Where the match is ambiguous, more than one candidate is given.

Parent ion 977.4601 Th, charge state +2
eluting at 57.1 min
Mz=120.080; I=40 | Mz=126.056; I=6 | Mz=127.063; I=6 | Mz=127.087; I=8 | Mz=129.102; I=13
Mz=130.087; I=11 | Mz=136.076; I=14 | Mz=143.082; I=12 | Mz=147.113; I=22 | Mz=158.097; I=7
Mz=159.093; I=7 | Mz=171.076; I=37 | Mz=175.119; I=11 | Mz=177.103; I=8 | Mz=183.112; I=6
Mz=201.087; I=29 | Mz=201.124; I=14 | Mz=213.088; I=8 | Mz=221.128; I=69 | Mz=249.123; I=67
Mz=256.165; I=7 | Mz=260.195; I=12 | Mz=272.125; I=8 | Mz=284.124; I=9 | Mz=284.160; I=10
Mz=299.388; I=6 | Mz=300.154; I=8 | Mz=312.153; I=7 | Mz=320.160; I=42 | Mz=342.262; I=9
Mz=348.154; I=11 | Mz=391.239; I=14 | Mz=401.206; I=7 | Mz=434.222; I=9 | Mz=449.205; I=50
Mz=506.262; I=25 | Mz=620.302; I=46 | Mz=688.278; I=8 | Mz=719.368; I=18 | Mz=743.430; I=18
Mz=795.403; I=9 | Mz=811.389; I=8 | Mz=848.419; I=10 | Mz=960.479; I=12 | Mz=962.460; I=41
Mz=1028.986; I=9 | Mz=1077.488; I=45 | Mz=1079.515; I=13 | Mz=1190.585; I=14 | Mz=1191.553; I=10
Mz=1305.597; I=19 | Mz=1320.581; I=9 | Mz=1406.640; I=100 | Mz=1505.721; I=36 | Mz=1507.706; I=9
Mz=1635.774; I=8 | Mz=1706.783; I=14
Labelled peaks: y1 = 147.113; y2 = 260.195; y3 = 391.239; y4 = 506.262; y5 = 620.302; y6 = 719.368; y7 = 848.419; y8 = 962.460; y9 = 1077.488; y10 = 1190.585; y11 = 1305.597; y12 = 1406.640; y13 = 1505.721; b2 = 249.123; b3 = 320.160; b4 = 449.205; y1-18 = 129.102; y1-17 = 130.087; a2 = 221.128; int VT-18 = 183.112; int AE = 201.087; int VT = 201.124; int AEV = 300.154; int FAE = 348.154; int AEVT = 401.206; imm(F) = 120.080
Ranking:
- TFAEVTDLDNEVNN(deam)MLK (very high)
Modifications: deamidation on N14 | Elemental formula: C83H132N20O32S | Error: +1.0 ppm | Cleavages seen: 15 of 16 | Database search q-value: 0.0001 | Neutral mass: 1952.906 Da | Stretches of unproven order: T1-F2

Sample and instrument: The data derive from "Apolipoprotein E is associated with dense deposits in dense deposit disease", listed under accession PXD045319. Sample origin: Homo sapiens. Conditions of this sample: material: laser-microdissected glomeruli (FFPE kidney biopsy). The proteins were cleaved with trypsin.